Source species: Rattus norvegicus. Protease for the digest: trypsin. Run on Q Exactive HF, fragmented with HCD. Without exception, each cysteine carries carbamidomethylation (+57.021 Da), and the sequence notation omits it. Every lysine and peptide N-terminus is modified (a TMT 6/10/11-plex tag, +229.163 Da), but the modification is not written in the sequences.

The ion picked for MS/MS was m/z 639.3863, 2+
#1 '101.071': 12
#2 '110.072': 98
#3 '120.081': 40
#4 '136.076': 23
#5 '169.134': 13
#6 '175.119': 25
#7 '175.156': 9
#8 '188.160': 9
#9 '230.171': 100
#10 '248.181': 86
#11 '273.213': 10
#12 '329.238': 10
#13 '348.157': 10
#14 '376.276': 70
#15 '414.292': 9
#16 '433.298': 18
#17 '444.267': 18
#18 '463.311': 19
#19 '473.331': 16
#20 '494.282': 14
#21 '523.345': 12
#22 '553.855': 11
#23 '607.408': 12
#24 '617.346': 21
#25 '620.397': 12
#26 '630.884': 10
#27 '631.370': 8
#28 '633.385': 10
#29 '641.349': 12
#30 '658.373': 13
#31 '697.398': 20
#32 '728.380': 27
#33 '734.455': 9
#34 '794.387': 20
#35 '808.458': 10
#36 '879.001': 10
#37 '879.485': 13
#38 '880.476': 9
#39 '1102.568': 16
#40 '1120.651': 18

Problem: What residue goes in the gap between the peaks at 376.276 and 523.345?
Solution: The spacing comes out at 147.069. That corresponds to phenylalanine (F), residue mass 147.068.

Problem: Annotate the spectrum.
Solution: 376.28 y1, 523.35 y2, 620.40 y3, 658.37 b4, 641.35 b4-NH3, 630.88 precursor-NH3^2, 120.08 imm(F), 230.17 tag ion

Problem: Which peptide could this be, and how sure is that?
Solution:
* NSLNPFK, fairly confident, 90%

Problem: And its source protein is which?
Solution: Similar to human chromosome 14 open reading frame 93 (C15h14orf93, D4AB71), residues 379 to 385.

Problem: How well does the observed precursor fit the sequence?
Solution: Error in ppm: +2.8 (calculated m/z 639.3845).

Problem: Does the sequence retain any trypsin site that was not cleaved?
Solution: No.

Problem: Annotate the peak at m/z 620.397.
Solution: That peak, m/z 620.397, is y3: the last 3 residues (PFK), charge 1+.